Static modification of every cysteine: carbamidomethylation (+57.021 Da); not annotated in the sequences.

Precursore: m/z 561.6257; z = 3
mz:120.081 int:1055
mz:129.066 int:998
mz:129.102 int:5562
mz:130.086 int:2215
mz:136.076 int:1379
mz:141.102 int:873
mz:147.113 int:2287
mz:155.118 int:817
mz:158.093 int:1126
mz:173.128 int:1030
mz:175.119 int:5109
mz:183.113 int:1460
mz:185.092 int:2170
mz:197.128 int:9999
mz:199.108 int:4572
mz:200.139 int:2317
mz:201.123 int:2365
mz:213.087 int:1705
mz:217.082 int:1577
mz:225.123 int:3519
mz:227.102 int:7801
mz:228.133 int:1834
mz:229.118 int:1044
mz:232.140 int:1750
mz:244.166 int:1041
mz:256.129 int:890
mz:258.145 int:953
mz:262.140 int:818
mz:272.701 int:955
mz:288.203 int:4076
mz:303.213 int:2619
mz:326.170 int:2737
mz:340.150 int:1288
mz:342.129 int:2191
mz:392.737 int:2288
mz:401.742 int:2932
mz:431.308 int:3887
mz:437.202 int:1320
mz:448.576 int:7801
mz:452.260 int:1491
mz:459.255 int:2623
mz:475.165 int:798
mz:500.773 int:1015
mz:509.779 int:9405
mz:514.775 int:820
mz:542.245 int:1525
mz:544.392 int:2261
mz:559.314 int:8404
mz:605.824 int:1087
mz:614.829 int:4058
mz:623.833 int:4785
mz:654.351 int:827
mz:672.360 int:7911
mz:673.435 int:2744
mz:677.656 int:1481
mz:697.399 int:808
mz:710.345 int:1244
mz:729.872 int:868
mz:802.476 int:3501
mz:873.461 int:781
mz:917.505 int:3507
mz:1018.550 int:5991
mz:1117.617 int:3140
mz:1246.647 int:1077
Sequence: [Gln->pyro-Glu]-QIDPEVTDEEIKKR
Confidence in the match: 0.99
Mods: cyclisation to pyroglutamate on the N-terminus
Calculated monoisotopic mass: 1681.8523 Da
Error: +1.8 ppm
Matched intensity: 78%
Protein's organism: Homo sapiens
Neutral mass: 1681.855 Da
Annotation:
* 197.128 = a2
* 509.779 = y8++
* 559.314 = y9++
* 672.360 = y11++
* 227.102 = int PE
* 448.576 = y11+++
* 1018.550 = y8
* 175.119 = y1
* 623.833 = y10++
* 199.108 = int PE-CO
* 614.829 = y10-H2O++
* 431.308 = y3
* 225.123 = b2
* 917.505 = y7
* 802.476 = y6
* 1117.617 = y9
* 401.742 = y6++
* 673.435 = y5
* 326.170 = int IDP
* 459.255 = y7++
* 303.213 = y2
* 201.123 = int VT
* 392.737 = y6-H2O++
* 544.392 = y4
* 342.129 = int DPE
* 185.092 = int DP-CO
* 213.087 = int DP
* 217.082 = int TD
* 542.245 = int PEVTD
* 183.113 = int VT-H2O
* 437.202 = b4
* 340.150 = b3
* 158.093 = y1-NH3
* 229.118 = int ID
* 173.128 = int VT-CO
* 500.773 = y8-H2O++
* 272.701 = y4++
* 729.872 = y12++
* 475.165 = int TDEE

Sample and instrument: The sample was prepared from Homo sapiens. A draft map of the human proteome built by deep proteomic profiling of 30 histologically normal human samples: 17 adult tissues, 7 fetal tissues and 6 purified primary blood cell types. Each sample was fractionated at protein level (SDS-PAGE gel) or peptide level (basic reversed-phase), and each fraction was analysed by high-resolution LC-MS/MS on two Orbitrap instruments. The sample: clinical group: histologically normal; time: adult; material: gallbladder; extract: basic reversed-phase peptide fractionation; method: basic reversed-phase fractionation, LTQ Orbitrap Elite; fraction: 14. Peptides were fragmented with HCD.